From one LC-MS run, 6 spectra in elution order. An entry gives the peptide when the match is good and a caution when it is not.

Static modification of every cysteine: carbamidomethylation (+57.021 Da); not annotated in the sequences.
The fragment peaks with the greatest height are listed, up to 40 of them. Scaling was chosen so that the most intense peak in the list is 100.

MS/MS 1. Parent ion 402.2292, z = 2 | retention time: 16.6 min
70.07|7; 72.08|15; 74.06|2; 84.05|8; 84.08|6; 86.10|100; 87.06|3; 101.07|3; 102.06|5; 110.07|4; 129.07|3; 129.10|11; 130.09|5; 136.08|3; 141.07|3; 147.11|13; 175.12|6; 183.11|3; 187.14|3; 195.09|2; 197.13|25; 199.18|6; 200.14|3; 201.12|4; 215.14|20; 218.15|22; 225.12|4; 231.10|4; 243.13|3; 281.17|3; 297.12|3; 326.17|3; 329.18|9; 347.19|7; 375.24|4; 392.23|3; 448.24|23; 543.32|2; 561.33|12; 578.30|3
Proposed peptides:
1. ELLTEAK (near certain, 99%)
Monoisotopic mass: 802.4436 Da; Bond coverage: 5 of 6
Annotated peaks: y1 +K 147.11; y2 +A 218.15; y3 +E 347.19; y4 +T 448.24; y5 +L 561.33; y5 2+ 281.17; b2 +EL 243.13; y1-H2O 129.10; y1-NH3 130.09; y2-H2O 200.14; y2-NH3 201.12; y3-H2O 329.18; y5-H2O 543.32; b2-H2O 225.12; a1 102.06; a2 215.14; TE internal 231.10; Imm-T 74.06; Imm-E-H2O 84.05; Imm-K-NH3 84.08; Imm-L/I 86.10

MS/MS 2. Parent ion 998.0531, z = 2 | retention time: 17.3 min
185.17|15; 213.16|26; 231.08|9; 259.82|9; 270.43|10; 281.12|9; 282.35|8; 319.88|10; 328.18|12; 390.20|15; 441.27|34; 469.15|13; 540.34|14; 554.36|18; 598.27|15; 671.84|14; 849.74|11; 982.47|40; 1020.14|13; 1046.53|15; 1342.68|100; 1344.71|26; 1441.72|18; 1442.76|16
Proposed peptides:
1. LVLDIVPTVATTHVTEMR (toss-up, 60%)
Annotated peaks: y12 1342.68; y12 2+ 671.84; y13 +V 1441.72; b2 +LV 213.16; b4 +LD 441.27; b5 +I 554.36; a2 185.17; VLD internal 328.18

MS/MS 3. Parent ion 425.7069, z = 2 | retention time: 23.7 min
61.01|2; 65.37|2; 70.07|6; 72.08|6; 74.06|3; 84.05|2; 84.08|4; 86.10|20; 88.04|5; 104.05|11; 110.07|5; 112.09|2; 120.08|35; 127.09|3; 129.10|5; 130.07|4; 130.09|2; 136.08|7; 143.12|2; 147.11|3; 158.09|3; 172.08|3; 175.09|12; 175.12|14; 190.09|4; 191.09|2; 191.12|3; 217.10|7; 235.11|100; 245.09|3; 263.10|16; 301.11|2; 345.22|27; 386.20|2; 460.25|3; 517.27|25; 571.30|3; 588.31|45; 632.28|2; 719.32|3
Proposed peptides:
1. DFAGDGIR (near certain, 99%)
Monoisotopic mass: 849.3981 Da; Bond coverage: 5 of 7
Annotated peaks: y1 +R 175.12; y3 +GI 345.22; y4 +D 460.25; y5 +G 517.27; y6 +A 588.31; b2 +DF 263.10; y1-NH3 158.09; b2-H2O 245.09; a1 88.04; a2 235.11; AGDG internal 301.11; Imm-L/I 86.10; Imm-R-NH3 112.09; Imm-F 120.08

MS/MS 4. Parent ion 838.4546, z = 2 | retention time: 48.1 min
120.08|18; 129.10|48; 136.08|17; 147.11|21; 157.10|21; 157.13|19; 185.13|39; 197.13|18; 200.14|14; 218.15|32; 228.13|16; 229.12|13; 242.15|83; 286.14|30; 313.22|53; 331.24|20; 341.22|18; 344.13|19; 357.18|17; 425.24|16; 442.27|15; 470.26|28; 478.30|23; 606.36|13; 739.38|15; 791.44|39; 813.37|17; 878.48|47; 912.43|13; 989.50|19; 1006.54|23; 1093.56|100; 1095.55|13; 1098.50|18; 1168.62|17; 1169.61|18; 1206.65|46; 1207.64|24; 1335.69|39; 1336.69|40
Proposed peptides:
1. LAGVELSQSGQQFLAK (near certain, 99%)
Monoisotopic mass: 1674.8941 Da; Bond coverage: 13 of 15
Annotated peaks: y1 +K 147.11; y2 +A 218.15; y3 +L 331.24; y4 +F 478.30; y5 +Q 606.36; y7 +GQ 791.44; y8 +S 878.48; y9 +Q 1006.54; y10 +S 1093.56; y11 +L 1206.65; y12 +E 1335.69; b2 +LA 185.13; b3 +G 242.15; b4 +V 341.22; b5 +E 470.26; y1-H2O 129.10; y2-H2O 200.14; y3-H2O 313.22; y9-NH3 989.50; a2 157.13; a5 442.27; GV internal 157.10; AGV internal 228.13; VE internal 229.12; GVE internal 286.14; AGVE internal 357.18; Imm-F 120.08; y12 M+1 1336.69

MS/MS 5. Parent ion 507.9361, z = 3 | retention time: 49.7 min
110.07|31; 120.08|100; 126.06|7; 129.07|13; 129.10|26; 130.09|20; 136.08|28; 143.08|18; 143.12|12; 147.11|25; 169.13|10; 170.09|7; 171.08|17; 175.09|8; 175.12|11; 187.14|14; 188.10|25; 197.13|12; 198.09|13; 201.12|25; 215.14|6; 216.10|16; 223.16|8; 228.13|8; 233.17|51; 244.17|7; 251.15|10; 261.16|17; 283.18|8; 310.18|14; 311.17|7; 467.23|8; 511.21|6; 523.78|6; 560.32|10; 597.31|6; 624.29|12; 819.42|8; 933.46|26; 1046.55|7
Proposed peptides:
1. NTIFINMQHLYK (near certain, 99%)
Monoisotopic mass: 1520.7810 Da; Bond coverage: 8 of 11
Annotated peaks: y1 +K 147.11; y2 +Y 310.18; y4 +HL 560.32; y6 +MQ 819.42; y7 +N 933.46; y7 2+ 467.23; y8 +I 1046.55; y8 2+ 523.78; y9 2+ +F 597.31; b2 +NT 216.10; y1-H2O 129.10; y1-NH3 130.09; b2-H2O 198.09; b3-H2O 311.17; a2 188.10; TI-CO internal 187.14; TI-H2O internal 197.13; TI internal 215.14; HL-CO internal 223.16; IN internal 228.13; IF-CO internal 233.17; HL internal 251.15; IF internal 261.16; NMQH internal 511.21; Imm-H 110.07; Imm-F 120.08; Imm-Y 136.08

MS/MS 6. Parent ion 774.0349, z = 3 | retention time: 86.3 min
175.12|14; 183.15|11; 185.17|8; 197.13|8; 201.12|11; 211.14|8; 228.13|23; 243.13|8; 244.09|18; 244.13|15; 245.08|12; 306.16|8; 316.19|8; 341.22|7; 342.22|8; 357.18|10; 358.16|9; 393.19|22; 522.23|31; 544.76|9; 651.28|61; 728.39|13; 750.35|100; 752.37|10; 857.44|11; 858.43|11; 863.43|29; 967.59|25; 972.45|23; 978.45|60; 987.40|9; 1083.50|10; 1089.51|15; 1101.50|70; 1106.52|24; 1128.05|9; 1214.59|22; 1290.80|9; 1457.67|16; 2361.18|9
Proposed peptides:
1. KVEEELEDEIQDIVEESMR (near certain, 99%)
Monoisotopic mass: 2319.0788 Da; Bond coverage: 12 of 18
Annotated peaks: y1 +R 175.12; y2 +M 306.16; y3 +S 393.19; y4 +E 522.23; y5 +E 651.28; y6 +V 750.35; y7 +I 863.43; y8 +D 978.45; y9 +Q 1106.52; b6 728.39; b8 +ED 972.45; b9 +E 1101.50; b10 +I 1214.59; b12 +QD 1457.67; y9-H2O 2+ 544.76; b2-NH3 211.14; EL internal 243.13; QD internal 244.09; ED internal 245.08; IQD internal 357.18

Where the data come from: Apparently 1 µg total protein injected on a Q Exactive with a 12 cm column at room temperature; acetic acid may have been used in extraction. Proteolytic enzyme: trypsin. Fragmented by HCD.